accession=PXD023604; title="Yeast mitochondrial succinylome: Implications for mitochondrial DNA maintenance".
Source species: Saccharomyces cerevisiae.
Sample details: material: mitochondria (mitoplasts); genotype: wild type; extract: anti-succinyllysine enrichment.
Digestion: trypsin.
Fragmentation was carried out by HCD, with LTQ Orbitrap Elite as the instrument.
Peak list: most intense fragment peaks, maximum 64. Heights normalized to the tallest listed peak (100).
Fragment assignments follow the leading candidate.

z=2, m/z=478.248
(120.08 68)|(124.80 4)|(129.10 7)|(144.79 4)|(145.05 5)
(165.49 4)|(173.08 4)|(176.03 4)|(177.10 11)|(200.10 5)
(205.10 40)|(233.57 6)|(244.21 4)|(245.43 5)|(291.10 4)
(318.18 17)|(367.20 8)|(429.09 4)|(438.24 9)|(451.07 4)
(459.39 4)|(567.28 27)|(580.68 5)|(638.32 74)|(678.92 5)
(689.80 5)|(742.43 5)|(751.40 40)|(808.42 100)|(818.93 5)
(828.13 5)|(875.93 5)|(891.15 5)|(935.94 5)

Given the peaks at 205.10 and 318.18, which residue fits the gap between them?
Between the peaks lies a gap of 113.08, matching leucine or isoleucine (L/I), for which the residue mass is 113.08.

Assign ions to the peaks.
438.24,y(4)
567.28,y(5) +E
638.32,y(6) +A
751.40,y(7) +L
808.42,y(8) +G
205.10,b(2) +FG
318.18,b(3) +L
129.10,y(1)-H2O
177.10,a(2)
120.08,imm(F)

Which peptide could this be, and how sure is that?
FGLAEAGYK - confident, 99%